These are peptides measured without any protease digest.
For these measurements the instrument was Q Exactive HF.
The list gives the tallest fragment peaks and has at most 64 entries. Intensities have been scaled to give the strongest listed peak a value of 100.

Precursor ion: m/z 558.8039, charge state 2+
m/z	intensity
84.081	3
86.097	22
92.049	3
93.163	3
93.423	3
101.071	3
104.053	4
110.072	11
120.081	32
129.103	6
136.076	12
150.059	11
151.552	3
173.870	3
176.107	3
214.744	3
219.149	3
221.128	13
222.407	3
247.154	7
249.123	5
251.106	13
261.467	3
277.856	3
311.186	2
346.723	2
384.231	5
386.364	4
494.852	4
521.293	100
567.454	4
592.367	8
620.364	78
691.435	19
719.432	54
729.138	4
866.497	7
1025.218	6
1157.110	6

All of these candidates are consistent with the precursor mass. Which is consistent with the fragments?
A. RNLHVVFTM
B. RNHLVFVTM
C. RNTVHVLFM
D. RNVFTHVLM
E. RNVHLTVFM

Option A: RNLHVVFTM. Matching the b and y ions to the spectrum gives 7 for A, 5 for B, 1 for C, 1 for D and 2 for E.

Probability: 99%
Ion assignments: 150.059 y1 +M, 251.106 y2 +T, 384.231 b3 +RNL, 521.293 b4 +H, 620.364 b5 +V, 719.432 b6 +V, 866.497 b7 +F, 592.367 a5, 691.435 a6, 221.128 int(FT-CO), 249.123 int(FT), 86.097 imm(L/I), 104.053 imm(M), 110.072 imm(H), 120.081 imm(F)